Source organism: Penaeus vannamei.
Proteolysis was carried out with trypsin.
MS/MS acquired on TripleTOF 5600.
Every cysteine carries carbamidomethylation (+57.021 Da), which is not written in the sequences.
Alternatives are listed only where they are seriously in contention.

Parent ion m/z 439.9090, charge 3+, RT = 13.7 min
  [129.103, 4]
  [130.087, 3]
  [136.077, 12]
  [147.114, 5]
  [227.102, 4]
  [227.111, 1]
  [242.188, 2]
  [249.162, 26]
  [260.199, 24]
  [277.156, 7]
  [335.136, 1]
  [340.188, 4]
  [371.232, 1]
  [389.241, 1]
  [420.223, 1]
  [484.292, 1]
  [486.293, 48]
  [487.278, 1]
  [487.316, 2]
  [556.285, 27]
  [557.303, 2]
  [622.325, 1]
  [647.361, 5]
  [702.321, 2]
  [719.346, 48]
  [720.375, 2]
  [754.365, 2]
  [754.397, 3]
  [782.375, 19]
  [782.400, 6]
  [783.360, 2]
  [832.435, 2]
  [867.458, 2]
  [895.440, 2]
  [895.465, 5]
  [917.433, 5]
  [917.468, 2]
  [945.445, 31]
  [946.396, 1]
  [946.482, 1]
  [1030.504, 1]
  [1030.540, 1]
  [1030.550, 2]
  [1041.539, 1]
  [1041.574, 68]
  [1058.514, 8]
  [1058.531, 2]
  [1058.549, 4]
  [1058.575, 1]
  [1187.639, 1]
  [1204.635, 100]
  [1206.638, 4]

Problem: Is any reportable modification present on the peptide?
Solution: None.

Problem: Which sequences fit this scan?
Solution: IYGNIRDPELK
Estimated confidence: firm, 99%
Also possible: none

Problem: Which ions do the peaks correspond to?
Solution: 1204.635 -> y10+ | 1041.574 -> y9+ | 486.293 -> y4+ | 249.162 -> a2+ | 260.199 -> y2+ | 136.077 -> Y immonium | 277.156 -> b2+ | 147.114 -> y1+ | 227.102 -> internal-PE | 340.188 -> internal-PEL | 129.103 -> y1-H2O+ | 130.087 -> y1-NH3+ | 242.188 -> y2-H2O+ | 832.435 -> b7+ | 1058.531 -> b9+ | 335.136 -> internal-YGN | 371.232 -> y3-H2O+ | 1030.540 -> a9+ | 389.241 -> y3+

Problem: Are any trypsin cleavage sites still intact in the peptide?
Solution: 1 altogether: after R6.

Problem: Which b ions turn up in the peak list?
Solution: b2, b7 and b9.

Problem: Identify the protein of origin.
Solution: Hemocyanin (C7M84_018725, A0A3R7P7W3), residues 35 to 45; the same sequence is also encoded elsewhere (other genes: 2).

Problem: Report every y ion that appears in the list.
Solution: y1, y2, y3, y4, y9 and y10.